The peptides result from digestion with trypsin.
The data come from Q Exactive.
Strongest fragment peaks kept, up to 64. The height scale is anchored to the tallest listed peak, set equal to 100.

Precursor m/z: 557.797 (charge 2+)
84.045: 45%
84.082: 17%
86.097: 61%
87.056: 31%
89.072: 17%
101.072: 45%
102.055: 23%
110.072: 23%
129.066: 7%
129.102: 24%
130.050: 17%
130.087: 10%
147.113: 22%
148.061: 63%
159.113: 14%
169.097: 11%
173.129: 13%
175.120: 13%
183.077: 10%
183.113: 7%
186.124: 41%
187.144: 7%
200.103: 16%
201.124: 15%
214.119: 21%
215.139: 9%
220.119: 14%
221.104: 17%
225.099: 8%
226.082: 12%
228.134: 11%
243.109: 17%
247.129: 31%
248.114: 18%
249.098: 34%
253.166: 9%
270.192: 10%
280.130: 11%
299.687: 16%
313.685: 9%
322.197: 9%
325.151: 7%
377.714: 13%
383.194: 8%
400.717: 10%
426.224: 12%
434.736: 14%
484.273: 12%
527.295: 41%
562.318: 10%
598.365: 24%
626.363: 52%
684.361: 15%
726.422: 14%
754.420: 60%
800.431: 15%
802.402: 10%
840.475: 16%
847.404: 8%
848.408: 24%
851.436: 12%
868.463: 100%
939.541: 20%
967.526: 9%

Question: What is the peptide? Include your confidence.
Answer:
* IREQVQNVE	0.99

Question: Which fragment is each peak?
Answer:
* 84.045 = immonium E-H2O
* 86.097 = immonium L/I
* 87.056 = immonium N
* 101.072 = immonium Q
* 102.055 = immonium E
* 130.050 = y1-H2O
* 148.061 = y1
* 247.129 = y2
* 253.166 = b2-NH3
* 270.192 = b2
* 313.685 = b5^2
* 377.714 = b6^2
* 426.224 = b7-NH3^2
* 434.736 = b7^2
* 484.273 = b8^2
* 527.295 = b4
* 598.365 = a5
* 626.363 = b5
* 726.422 = a6
* 754.420 = b6
* 840.475 = a7
* 851.436 = b7-NH3
* 868.463 = b7
* 939.541 = a8
* 967.526 = b8

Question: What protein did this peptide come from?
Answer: YicC family protein (MXAN_4706, Q1D3A5), residues 284 to 292.

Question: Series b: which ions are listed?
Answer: b2, b4, b5, b6, b7 and b8.